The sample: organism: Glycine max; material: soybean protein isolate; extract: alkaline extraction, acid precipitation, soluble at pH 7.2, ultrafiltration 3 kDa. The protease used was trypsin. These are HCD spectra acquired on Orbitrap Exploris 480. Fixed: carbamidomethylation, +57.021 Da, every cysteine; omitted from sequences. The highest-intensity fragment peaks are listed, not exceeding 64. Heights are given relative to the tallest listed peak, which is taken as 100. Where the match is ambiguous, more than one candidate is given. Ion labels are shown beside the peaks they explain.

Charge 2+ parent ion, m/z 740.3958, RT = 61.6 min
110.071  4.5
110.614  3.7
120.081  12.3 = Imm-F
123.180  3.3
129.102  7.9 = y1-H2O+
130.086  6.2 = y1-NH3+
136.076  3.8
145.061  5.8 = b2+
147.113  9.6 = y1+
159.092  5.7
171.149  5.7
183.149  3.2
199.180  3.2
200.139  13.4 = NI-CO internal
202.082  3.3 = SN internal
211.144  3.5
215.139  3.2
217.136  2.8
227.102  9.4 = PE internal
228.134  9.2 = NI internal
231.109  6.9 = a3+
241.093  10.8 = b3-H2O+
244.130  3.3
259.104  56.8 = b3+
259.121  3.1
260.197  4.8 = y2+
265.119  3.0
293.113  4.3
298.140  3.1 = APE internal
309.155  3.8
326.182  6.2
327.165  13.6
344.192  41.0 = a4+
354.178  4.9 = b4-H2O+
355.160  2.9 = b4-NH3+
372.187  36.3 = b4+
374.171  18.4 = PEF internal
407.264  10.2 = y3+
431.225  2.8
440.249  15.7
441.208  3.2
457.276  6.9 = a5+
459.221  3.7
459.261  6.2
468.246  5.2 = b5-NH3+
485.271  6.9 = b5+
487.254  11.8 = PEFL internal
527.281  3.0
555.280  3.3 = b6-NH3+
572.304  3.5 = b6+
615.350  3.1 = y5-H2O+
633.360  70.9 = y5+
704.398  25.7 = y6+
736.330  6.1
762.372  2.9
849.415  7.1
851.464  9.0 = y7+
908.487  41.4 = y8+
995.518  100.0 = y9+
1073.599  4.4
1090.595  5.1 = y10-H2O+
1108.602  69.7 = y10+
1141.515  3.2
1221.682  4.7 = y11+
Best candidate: GSNILSGFAPEFLK 0.99
PTMs: none
Precursor mass error: +0.1 ppm
Matched intensity: 82%
Protein match: Glycinin G2 (GY2, P04405)
Species: Glycine max
Peptide ends: one end was not made by the enzyme
Order taken from the database: G1-S2, P10-E11